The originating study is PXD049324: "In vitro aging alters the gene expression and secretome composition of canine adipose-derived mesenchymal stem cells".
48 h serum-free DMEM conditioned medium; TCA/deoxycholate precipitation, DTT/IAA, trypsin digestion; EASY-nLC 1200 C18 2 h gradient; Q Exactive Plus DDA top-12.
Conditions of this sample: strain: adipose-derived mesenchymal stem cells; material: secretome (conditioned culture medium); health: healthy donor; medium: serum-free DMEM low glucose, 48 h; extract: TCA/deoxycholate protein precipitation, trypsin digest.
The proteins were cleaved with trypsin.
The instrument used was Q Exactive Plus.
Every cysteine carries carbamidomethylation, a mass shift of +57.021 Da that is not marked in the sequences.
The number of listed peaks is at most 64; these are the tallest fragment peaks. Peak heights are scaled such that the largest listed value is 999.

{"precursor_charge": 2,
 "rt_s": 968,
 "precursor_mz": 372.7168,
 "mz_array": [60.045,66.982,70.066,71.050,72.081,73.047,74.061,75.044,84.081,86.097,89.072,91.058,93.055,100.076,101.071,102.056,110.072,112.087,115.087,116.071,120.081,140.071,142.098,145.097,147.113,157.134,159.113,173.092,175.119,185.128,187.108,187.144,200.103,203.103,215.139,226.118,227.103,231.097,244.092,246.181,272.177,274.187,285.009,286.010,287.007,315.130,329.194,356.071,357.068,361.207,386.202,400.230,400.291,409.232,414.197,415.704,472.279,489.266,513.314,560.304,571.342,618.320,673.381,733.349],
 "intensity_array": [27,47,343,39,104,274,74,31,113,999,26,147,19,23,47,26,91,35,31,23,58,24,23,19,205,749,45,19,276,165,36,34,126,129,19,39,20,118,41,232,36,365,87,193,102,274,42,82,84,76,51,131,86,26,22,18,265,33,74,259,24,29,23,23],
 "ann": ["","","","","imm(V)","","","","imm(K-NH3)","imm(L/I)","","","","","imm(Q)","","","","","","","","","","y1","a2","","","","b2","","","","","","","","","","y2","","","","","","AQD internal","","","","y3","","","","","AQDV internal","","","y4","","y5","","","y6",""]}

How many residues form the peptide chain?
It contains 7 residues.

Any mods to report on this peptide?
None to report.

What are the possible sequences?
ALAQDVK [99%]

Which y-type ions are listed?
y1, y2, y3, y4, y5 and y6.

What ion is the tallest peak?
At m/z 86.097: imm(L/I), corresponding to the immonium ion of leucine or isoleucine.